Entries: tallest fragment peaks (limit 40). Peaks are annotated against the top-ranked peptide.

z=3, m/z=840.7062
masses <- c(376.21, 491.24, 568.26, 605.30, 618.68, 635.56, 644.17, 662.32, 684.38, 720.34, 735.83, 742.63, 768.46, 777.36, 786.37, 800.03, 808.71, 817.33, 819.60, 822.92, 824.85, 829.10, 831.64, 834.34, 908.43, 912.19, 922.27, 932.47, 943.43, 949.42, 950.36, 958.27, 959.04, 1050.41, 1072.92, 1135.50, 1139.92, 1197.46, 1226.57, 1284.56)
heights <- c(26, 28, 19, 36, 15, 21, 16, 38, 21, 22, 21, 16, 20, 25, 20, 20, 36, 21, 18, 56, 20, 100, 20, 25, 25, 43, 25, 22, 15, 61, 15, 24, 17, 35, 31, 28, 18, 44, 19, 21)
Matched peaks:
949.42: y6
1197.46: b10
662.32: y9 2+
605.30: y3
1050.41: b9
1072.92: b18 2+
491.24: y2
1135.50: y7
376.21: y1
777.36: b13-H2O 2+
834.34: y5
922.27: b8
958.27: b16 2+
932.47: y6-NH3
720.34: y4
1284.56: b11
735.83: y10 2+
817.33: y5-NH3
684.38: b12-H2O 2+
786.37: b13 2+
800.03: y11 2+
568.26: y7 2+
742.63: y17 3+
618.68: y8 2+
950.36: y6 13C
ID: FFTSHNGMQFSTWDNDNDK(tmt), 99%
Elemental formula: C108[13C]4H155N28[15N]O36S | Precursor error: -1.9 ppm | Intensity explained: 60% | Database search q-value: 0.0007 | Observed mass: 2519.097 Da | Residues whose order the peaks leave open: T3-M8

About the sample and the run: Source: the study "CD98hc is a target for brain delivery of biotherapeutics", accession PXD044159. The sample derives from Homo sapiens. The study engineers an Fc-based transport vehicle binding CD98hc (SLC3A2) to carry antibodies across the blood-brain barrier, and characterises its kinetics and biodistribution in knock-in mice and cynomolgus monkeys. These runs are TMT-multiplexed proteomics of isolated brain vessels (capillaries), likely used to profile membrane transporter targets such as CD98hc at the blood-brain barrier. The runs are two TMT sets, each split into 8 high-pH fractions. The sample was digested using trypsin. Mass spectrometer Orbitrap Fusion, fragmentation CID. Expect fragment mass errors of up to 0.5 m/z.